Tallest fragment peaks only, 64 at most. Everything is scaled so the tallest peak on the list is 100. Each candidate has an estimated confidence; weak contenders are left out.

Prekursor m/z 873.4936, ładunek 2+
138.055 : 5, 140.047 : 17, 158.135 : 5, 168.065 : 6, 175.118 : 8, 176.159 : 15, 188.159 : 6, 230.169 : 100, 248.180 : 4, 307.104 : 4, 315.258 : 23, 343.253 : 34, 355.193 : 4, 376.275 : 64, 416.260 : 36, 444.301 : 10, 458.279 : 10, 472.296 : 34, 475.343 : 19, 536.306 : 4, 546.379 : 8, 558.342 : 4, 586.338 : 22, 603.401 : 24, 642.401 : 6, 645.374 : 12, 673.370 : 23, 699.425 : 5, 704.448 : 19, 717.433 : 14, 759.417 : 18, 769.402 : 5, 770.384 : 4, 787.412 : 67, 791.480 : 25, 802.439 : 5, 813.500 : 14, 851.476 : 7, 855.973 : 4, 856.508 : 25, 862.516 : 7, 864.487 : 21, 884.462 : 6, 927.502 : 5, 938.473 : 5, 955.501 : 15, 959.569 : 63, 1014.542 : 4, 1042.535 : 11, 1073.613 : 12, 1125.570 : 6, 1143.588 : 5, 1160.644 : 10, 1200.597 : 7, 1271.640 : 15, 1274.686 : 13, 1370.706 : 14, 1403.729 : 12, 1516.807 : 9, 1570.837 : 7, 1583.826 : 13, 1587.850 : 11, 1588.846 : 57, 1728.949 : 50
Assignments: y1 +K[TMT6plex] (376.275), y2 +V (475.343), y3 +A (546.379), y4 +G (603.401), y5 +T (704.448), y6 +S (791.480), y7 +A (862.516), y8 +P (959.569), y9 +N (1073.613), y10 +S (1160.644), y11 +N (1274.686), y12 +E (1403.729), b1 +[TMT6plex]-L (343.253), b2 +E (472.296), b3 +N (586.338), b4 +S (673.370), b5 +N (787.412), b6 +P (884.462), b7 +A (955.501), b8 +S (1042.535), b9 +T (1143.588), b10 +G (1200.597), b11 +A (1271.640), b12 +V (1370.706), b5-H2O (769.402), b5-NH3 (770.384), b7-NH3 (938.473), b9-H2O (1125.570), a1 (315.258), a2 (444.301), a3 (558.342), a4 (645.374), a5 (759.417), a7 (927.502), a8 (1014.542), precursor-H2O++ (864.487), tag ion (230.169)
Proposed peptide: [TMT6plex]-LENSNPASTGAVK[TMT6plex]
How sure: 99%
Also possible: n/a
Molecular formula: C69[13C]8H130N18[15N]2O25 | Calculated monoisotopic mass: 1744.9725 Da | Mass error: +0.1 ppm | Share of listed intensity explained: 68% | Protein: Ras-related protein Rab-8A (NEMVEDRAFT_v1g166681, A7S5I6) | Protein positions: 177-189 | Order not fixed by the main ion series: none

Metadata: The sample was sourced from Nematostella vectensis. Sample conditions: material: decellularized mesoglea (extracellular matrix). Enzymatic digestion was performed using trypsin. Tandem mass spectra were obtained on Q Exactive.